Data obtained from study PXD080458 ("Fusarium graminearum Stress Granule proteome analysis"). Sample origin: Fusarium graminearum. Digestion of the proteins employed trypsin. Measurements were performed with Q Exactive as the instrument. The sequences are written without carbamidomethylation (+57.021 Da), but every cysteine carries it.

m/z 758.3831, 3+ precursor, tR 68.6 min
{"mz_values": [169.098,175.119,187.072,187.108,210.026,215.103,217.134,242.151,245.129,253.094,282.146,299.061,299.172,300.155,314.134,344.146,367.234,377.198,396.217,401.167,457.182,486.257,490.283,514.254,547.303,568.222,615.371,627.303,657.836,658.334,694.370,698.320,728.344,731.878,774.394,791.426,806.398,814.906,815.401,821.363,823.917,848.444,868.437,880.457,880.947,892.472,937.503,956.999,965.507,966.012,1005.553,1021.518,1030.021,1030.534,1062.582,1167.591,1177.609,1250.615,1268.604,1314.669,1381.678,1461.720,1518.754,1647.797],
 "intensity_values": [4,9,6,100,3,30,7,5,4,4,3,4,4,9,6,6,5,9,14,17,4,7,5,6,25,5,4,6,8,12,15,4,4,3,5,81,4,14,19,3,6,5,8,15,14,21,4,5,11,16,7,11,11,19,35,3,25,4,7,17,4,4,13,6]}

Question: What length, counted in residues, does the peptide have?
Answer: Its length is 21 residues.

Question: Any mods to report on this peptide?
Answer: Negative.

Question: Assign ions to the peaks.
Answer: 187.108 [a2], 791.426 [y7], 1062.582 [y10], 215.103 [b2], 1177.609 [y11], 547.303 [y5], 892.472 [y8], 815.401 [y15-NH3^2], 1314.669 [y12], 401.167 [b4], 966.012 [y18^2 isotope], 880.457 [y16^2], 694.370 [y6], 396.217 [y7^2], 814.906 [y15-H2O^2], 1518.754 [y14], 658.334 [y12^2 isotope], 965.507 [y18^2], 1030.021 [y19^2], 1021.518 [y19-NH3^2], 377.198 [y3], 300.155 [internal-EGL], 175.119 [y1], 657.836 [y12^2], 486.257 [a5], 217.134 [internal-PF-CO], 1005.553 [y9], 1268.604 [b12], 344.146 [b3], 823.917 [y15^2], 187.072 [internal-EG], 514.254 [b5], 242.151 [internal-IQ], 956.999 [y18-NH3^2], 774.394 [y7-NH3], 490.283 [y4], 299.172 [internal-IQG], 1461.720 [y13], 245.129 [internal-PF], 457.182 [internal-GFHD], 253.094 [internal-HD], 1381.678 [b13], 282.146 [internal-EGL-H2O]

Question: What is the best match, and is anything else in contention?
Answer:
- DVEGLIQGFHDGLTPFGIMAR - firm, 99%

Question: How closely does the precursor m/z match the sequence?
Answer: The theoretical m/z is 758.3843, which gives an error of -1.6 ppm.

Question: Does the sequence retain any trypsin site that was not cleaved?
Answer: It has none.

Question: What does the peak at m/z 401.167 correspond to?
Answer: m/z 401.167 represents b4, namely the first 4 residues (DVEG), charge 1+.

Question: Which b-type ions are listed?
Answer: b2, b3, b4, b5, b12 and b13.